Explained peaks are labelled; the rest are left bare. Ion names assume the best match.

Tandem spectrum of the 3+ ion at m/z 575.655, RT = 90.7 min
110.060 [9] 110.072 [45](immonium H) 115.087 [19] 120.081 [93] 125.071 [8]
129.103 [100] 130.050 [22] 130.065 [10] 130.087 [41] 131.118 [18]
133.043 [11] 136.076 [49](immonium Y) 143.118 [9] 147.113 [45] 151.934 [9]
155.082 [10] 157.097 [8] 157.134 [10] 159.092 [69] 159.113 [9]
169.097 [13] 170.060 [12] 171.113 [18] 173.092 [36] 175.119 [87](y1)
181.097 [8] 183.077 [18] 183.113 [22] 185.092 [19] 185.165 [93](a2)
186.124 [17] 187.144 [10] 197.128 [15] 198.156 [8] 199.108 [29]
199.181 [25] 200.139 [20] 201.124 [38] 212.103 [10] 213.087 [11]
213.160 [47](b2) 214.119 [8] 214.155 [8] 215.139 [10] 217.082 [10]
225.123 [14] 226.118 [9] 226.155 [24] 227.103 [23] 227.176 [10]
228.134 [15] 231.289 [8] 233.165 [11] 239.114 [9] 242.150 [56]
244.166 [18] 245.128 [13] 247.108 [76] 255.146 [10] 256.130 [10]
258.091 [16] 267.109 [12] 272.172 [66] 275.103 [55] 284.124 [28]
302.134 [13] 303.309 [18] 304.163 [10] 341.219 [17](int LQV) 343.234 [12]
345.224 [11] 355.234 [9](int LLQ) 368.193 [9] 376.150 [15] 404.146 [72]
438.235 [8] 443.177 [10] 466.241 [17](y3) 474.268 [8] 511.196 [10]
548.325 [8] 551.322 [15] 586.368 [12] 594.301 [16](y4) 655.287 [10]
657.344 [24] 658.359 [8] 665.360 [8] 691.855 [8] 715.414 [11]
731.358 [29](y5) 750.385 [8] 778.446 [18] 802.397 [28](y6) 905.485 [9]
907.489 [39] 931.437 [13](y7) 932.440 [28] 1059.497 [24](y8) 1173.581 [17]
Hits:
1. VLLQVLQEAHQQYR [0.99]
Modified residues: none; Molecular formula: C77H125N23O22; Intensity explained: 21%; Cleavages seen: 8 of 13; Protein: Sperm-associated antigen 17 (Spag17, Q5S003); Protein positions: 793-806; Order not fixed by the main ion series: V1-L2, L3-L6, Q12-Y13

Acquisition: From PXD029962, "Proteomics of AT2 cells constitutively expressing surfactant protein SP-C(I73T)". Source species: Mus musculus. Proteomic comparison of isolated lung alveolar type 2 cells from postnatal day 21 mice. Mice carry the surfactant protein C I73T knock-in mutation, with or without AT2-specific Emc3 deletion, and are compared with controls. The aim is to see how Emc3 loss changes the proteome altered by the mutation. The sample: strain: C57BL/6J; material: isolated lung alveolar type 2 cells; genotype: Sftpc I73T knock-in (I73T/CreERT). Proteolytic enzyme: trypsin. Instrument: Q Exactive HF, HCD.